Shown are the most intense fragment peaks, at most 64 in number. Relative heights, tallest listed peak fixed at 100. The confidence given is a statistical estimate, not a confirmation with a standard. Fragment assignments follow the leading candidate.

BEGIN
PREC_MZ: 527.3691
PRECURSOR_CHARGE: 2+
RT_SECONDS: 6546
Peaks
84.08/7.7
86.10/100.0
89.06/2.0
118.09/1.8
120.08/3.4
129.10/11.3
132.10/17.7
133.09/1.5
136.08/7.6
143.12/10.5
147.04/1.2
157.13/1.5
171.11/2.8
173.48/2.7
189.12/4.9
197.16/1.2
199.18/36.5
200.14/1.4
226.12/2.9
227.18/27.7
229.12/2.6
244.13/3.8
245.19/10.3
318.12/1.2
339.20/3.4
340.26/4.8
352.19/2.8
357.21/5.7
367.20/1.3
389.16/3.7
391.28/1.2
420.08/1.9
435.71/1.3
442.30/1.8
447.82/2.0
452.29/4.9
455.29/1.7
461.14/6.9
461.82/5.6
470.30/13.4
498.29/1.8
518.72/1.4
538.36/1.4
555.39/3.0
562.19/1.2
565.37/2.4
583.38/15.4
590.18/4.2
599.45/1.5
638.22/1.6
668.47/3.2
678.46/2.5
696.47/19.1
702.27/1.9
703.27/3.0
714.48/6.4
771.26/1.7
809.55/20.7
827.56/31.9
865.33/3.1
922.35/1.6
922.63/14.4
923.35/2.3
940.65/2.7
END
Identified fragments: 132.10 (y1 +L), 245.19 (y2 +L), 599.45 (y5 +KLI), 714.48 (y6 +D), 827.56 (y7 +L), 940.65 (y8 +L), 227.18 (b2 +LL), 340.26 (b3 +L), 455.29 (b4 +D), 583.38 (b5 +K), 696.47 (b6 +L), 809.55 (b7 +I), 922.63 (b8 +L), 461.82 (b8++), 565.37 (b5-H2O), 678.46 (b6-H2O), 199.18 (a2), 555.39 (a5), 668.47 (a6), 229.12 (int. LD), 244.13 (int. DK), 357.21 (int. LDK), 470.30 (int. LLDK), 84.08 (immonium K-NH3), 86.10 (immonium L/I)
Matches: {"LLLDKLILL": "secure, 99%"}
Modified residues: none | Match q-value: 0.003 | From protein: Dedicator of cytokinesis protein 7 (DOCK7, Q96N67) | Protein's organism: Homo sapiens | Measured neutral mass: 1052.724 Da | Residues whose order the peaks leave open: none

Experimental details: Taxon: Homo sapiens. Sample conditions: run type: fraction series; strain: SK-N-MC expressing HLA-A*02:01; material: cells; health: Ewing sarcoma; treatment: interferon gamma; dose: 100 IU/mL; time: 24 h; extract: HLA class I peptides (bb7.2 immunoprecipitation); fraction: 4. Note that the peptides were measured with no protease digestion. Fragmentation by HCD; spectra measured on Orbitrap Fusion.